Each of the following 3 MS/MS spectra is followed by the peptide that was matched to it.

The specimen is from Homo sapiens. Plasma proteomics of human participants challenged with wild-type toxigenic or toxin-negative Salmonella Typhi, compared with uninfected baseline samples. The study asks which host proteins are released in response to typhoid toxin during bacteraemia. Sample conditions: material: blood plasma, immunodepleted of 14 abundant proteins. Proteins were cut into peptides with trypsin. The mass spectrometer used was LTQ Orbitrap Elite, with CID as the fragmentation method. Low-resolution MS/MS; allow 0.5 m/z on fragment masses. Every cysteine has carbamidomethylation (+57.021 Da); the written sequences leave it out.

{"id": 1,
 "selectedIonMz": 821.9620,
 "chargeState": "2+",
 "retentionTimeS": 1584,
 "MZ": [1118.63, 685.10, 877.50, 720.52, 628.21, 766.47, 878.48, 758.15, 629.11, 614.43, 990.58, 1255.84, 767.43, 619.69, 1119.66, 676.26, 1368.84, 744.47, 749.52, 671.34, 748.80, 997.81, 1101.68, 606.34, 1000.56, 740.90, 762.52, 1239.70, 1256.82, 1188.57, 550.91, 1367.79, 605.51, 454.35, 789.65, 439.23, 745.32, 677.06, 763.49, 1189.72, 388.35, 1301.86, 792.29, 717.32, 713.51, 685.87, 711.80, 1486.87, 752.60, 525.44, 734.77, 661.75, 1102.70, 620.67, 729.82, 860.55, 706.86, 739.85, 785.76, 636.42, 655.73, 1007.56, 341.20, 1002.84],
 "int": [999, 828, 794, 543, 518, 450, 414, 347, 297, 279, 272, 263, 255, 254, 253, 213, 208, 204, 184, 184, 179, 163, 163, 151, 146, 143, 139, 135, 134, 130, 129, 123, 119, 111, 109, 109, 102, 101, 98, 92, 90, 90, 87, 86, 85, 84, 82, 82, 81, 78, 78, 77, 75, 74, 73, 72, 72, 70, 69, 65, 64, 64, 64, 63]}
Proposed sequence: RHIQNIDIQHLAGK [confident]
Bonds covered: 8 of 13 | Order not shown by the fragments: H2-I6, G13-K14
Labelled peaks:
388.35: y4
439.23: b7++
525.44: y5
636.42: y6-NH3
685.10: b11++
720.52: b12++
744.47: b6-H2O
745.32: b6-H2O isotope
762.52: b6
766.47: y7
767.43: y7 isotope
860.55: b7-NH3
877.50: b7
878.48: b7 isotope
990.58: b8
1101.68: b9-NH3
1102.70: b9-NH3 isotope
1118.63: b9
1119.66: b9 isotope
1255.84: b10
1256.82: b10 isotope
1368.84: b11
1486.87: y13

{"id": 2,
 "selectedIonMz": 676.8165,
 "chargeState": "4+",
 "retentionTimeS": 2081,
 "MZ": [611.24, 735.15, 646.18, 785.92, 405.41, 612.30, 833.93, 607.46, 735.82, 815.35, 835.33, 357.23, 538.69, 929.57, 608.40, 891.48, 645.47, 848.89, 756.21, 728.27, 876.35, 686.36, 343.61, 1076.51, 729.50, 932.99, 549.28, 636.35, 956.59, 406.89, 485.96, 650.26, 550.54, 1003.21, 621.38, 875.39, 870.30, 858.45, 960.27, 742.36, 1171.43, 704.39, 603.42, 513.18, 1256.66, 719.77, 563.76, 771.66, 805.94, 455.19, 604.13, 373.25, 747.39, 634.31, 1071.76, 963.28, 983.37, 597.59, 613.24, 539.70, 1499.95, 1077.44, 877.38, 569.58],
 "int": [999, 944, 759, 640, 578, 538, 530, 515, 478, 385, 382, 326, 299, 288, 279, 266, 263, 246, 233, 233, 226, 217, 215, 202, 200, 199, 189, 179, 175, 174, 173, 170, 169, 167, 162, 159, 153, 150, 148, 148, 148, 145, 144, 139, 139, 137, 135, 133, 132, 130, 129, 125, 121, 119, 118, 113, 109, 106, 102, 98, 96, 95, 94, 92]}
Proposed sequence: CTLKPCDYPDIKHGGLYHENMR [probable]
Bonds covered: 9 of 21 | Order not shown by the fragments: T2-K4, P5-D7, P9-D10, I11-K12, G14-Y17, E19-R22
Labelled peaks:
357.23: b3-H2O
549.28: y4
607.46: y10++
686.36: y5
728.27: y12++
735.15: y18+++
742.36: b6-H2O
805.94: b13-H2O++
815.35: b13++ or y20+++
833.93: y14++
848.89: y21+++
858.45: b7-NH3
875.39: b7
1076.51: y9
1077.44: y9 isotope
1256.66: b21-H2O++

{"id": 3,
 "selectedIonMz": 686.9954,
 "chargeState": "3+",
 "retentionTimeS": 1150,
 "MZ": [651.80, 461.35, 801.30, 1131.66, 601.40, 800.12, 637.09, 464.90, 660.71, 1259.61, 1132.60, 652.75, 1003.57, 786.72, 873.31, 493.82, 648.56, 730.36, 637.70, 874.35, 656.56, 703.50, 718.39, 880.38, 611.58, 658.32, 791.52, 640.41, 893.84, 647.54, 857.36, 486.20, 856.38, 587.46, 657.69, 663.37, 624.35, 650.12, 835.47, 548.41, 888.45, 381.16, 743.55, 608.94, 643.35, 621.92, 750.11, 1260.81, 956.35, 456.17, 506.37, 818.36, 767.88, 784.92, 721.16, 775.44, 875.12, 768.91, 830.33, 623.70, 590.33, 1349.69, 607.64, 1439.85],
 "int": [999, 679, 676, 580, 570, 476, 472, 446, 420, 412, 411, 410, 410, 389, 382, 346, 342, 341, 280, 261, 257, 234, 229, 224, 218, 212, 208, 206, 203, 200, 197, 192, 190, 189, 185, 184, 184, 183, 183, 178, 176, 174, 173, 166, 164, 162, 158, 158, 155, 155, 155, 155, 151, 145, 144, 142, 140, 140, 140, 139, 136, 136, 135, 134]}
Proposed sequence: M[+15.9949]AGSGGLGGGAGGGQGAGAGQGAALR [probable]
Bonds covered: 7 of 25 | Order not shown by the fragments: M1-L7, G9-G14, G16-A17, A19-Q21, G22-R26
Labelled peaks:
464.90: b13-H2O++ or y11++
590.33: b7
647.54: b8
650.12: y16++ or b18-H2O++
743.55: y8
786.72: b21++
1003.57: b14
1131.66: b15
1132.60: b15 isotope
1259.61: b17
1260.81: b17 isotope